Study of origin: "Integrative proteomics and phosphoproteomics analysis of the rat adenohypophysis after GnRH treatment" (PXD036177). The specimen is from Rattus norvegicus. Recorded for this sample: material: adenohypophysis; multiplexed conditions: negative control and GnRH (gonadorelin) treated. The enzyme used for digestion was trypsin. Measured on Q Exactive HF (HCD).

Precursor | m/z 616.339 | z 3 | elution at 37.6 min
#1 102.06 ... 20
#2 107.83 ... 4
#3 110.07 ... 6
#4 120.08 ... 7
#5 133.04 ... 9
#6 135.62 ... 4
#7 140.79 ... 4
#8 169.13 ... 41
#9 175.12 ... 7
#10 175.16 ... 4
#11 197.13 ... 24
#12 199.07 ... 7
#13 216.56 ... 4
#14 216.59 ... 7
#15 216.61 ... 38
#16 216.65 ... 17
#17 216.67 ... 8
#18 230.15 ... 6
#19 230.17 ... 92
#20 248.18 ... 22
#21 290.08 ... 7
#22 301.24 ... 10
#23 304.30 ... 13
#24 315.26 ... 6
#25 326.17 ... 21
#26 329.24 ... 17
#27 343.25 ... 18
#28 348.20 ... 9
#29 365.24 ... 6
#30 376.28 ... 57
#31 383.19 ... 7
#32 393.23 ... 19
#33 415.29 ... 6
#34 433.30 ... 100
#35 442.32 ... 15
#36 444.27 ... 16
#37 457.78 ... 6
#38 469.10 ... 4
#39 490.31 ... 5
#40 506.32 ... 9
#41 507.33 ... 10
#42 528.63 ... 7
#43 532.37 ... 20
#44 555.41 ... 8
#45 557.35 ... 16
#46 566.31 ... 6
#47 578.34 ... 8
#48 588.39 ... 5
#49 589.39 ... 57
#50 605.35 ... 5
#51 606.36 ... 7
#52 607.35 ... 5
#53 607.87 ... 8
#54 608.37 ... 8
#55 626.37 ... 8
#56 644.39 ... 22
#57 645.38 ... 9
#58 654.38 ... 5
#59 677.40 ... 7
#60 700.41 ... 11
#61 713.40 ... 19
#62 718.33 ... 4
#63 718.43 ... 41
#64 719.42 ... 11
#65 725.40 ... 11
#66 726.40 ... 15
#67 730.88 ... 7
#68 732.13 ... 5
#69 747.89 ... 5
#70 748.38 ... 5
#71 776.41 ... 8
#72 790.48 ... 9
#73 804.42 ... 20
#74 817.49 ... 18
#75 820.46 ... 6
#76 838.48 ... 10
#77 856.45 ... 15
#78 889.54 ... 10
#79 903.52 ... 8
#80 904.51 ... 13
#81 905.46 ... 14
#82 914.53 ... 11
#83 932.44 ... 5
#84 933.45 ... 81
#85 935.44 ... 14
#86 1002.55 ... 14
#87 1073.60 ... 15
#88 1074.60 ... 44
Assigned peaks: {"376.28": "y1", "433.30": "y2", "532.37": "y3", "589.39": "y4", "718.43": "y5", "817.49": "y6", "914.53": "y7", "457.78": "y7++", "329.24": "b1", "444.27": "b2", "557.35": "b3", "644.39": "b4", "804.42": "b5", "933.45": "b6", "700.41": "y5-H2O", "626.37": "b4-H2O", "301.24": "a1", "905.46": "a6", "326.17": "internal EPV", "383.19": "internal PVEG", "102.06": "immonium E", "133.04": "immonium C(cam)", "230.17": "tag ion"}
Shortlist: {"(tmt)-VDISC(cam)EPVEGVGK(tmt)": 0.99}
Mods: a TMT 6/10/11-plex tag on the N-terminus, carbamidomethylation on C5 and a TMT 6/10/11-plex tag on K13 | Molecular formula: C74[13C]8H137N17[15N]2O26S | Monoisotopic mass: 1845.9912 Da | Intensity explained: 50% | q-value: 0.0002 | Protein match: TP53-binding protein 1 (Tp53bp1, F1M842) | Protein positions: 769-781 | Organism: Rattus norvegicus | Measured neutral mass: 1845.995 Da | Stretches of unproven order: none